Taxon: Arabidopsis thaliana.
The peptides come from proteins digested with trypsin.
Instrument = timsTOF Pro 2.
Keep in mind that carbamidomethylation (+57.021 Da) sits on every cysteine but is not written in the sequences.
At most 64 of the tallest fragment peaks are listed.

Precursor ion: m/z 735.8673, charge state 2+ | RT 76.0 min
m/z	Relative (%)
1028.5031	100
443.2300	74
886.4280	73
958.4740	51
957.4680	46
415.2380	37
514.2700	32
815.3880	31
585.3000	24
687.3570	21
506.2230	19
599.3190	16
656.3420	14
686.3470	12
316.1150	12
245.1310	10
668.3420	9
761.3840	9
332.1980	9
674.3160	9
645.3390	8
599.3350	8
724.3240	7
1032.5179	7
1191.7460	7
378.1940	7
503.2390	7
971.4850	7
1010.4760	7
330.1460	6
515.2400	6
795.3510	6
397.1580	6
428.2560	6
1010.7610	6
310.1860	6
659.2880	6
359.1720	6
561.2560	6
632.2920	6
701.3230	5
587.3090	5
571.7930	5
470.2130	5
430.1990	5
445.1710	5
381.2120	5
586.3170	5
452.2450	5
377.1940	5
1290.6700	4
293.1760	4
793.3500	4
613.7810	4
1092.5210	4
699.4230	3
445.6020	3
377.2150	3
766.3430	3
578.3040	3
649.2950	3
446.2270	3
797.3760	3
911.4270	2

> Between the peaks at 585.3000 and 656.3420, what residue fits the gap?
Measured gap 71.0420 versus residue mass 71.0371: a match to alanine (A).

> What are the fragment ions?
381.2120 [y3] | 452.2450 [y4] | 599.3190 [y5] | 686.3470 [y6] | 815.3880 [y7] | 886.4280 [y8] | 957.4680 [y9] | 1028.5031 [y10] | 330.1460 [b3] | 443.2300 [b4] | 514.2700 [b5] | 585.3000 [b6] | 656.3420 [b7] | 668.3420 [y6-H2O] | 797.3760 [y7-H2O] | 1010.4760 [y10-H2O] | 332.1980 [internal AFI] | 958.4740 [y9 13C]

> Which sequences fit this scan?
#1 (pyro)-QAFIAAAESFAAYK	99%

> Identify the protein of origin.
Endochitinase At2g43610 (At2g43610, O22842), residues 117 to 130; number of other genes with the same peptide: 3.

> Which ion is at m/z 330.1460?
The peak at m/z 330.1460 is the ion b3, which here means the first 3 residues (QAF), charge 1+.

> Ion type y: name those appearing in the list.
y3, y4, y5, y6, y7, y8, y9 and y10.

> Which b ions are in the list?
b3, b4, b5, b6 and b7.